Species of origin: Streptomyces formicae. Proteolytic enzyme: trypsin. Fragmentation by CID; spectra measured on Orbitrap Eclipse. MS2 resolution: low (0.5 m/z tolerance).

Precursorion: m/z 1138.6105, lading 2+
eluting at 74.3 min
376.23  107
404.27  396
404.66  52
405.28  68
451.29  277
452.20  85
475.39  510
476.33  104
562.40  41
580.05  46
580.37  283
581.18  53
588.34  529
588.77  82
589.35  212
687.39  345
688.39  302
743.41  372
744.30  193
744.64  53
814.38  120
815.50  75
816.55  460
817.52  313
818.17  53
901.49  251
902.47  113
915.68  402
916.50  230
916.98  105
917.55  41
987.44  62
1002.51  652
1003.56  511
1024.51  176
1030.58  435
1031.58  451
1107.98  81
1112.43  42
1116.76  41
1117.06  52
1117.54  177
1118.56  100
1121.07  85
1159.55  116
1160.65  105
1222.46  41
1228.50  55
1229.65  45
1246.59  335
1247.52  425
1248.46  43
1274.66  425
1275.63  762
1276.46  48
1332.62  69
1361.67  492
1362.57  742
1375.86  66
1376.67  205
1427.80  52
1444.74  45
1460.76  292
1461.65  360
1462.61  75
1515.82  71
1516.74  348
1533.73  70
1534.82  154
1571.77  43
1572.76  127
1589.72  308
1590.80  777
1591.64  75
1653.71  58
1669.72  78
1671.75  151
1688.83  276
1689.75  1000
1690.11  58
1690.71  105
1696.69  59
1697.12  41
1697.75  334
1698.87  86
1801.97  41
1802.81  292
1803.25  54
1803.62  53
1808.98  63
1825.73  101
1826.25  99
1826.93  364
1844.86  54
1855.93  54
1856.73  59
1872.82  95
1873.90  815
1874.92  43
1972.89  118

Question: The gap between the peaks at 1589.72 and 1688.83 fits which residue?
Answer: Observed difference: 99.11. Matching residue: valine (V). Residue mass: 99.07.

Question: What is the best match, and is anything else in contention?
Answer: {"(+304.21)-VAIVEVDEDTSAYEK(+304.21)": "99%"}

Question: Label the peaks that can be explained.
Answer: 451.29 [y1], 580.37 [y2], 743.41 [y3], 814.38 [y4], 901.49 [y5], 1002.51 [y6], 1117.54 [y7], 1246.59 [y8], 1361.67 [y9], 1460.76 [y10], 1589.72 [y11], 1688.83 [y12], 1801.97 [y13], 1872.82 [y14], 404.27 [b1], 475.39 [b2], 588.34 [b3], 687.39 [b4], 816.55 [b5], 915.68 [b6], 1030.58 [b7], 1159.55 [b8], 1274.66 [b9], 1375.86 [b10], 1533.73 [b12], 562.40 [y2-H2O], 1228.50 [y8-H2O], 1571.77 [y11-H2O], 1572.76 [y11-NH3], 1671.75 [y12-NH3], 1855.93 [y14-NH3], 1444.74 [b11-H2O], 1515.82 [b12-H2O], 376.23 [a1], 452.20 [y1 M+1], 476.33 [b2 M+1], 581.18 [y2 M+1], 744.30 [y3 M+1], 815.50 [y4 M+1], 817.52 [b5 M+1], 902.47 [y5 M+1], 916.50 [b6 M+1], 1003.56 [y6 M+1], 1118.56 [y7 M+1], 1160.65 [b8 M+1]

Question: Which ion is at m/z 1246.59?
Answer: You are looking at y8 at m/z 1246.59, which corresponds to the last 8 residues (EDTSAYEK), charge 1+.